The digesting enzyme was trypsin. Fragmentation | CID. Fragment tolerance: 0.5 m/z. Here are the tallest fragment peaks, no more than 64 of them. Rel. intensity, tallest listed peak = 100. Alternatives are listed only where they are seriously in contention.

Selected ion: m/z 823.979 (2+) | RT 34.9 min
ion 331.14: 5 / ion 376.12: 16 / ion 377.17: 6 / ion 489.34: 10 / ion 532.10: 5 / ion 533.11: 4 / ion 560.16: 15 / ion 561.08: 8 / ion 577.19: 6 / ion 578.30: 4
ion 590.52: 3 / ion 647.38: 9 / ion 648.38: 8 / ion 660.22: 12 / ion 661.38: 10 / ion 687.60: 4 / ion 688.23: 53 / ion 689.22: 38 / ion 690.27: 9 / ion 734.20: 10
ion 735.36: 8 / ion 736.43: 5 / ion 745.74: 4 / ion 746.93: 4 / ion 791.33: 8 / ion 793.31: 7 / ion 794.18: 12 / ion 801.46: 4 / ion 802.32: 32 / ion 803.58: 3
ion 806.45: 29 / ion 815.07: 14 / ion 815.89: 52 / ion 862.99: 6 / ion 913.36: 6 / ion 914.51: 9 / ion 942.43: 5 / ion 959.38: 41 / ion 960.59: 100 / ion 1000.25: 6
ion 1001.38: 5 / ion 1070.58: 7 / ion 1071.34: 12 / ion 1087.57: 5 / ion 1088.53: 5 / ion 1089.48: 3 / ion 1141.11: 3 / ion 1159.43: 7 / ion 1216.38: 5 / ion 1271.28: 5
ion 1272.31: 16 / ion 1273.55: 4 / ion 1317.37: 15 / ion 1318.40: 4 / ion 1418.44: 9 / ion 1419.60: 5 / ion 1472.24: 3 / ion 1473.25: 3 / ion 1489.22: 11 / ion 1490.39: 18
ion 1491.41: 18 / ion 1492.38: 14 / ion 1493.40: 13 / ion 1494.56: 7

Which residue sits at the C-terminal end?
The residue is lysine (K).

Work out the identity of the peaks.
376.12 y1 +K(tmt); 489.34 y2 +L; 647.38 y4 +GT; 734.20 y5 +S; 959.38 y7 +PQ; 1087.57 y8 +Q; 331.14 b1 +(tmt)-T; 560.16 b3 +TQ; 688.23 b4 +Q; 913.36 b6 +PQ; 1000.25 b7 +S; 942.43 y7-NH3; 1070.58 y8-NH3; 532.10 a3; 660.22 a4; 815.07 prec-H2O++; 815.89 prec-NH3++; 377.17 y1 M+1; 1088.53 y8 M+1

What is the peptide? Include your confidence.
(tmt)-TTQQPQSGTLK(tmt)
P(correct): 99%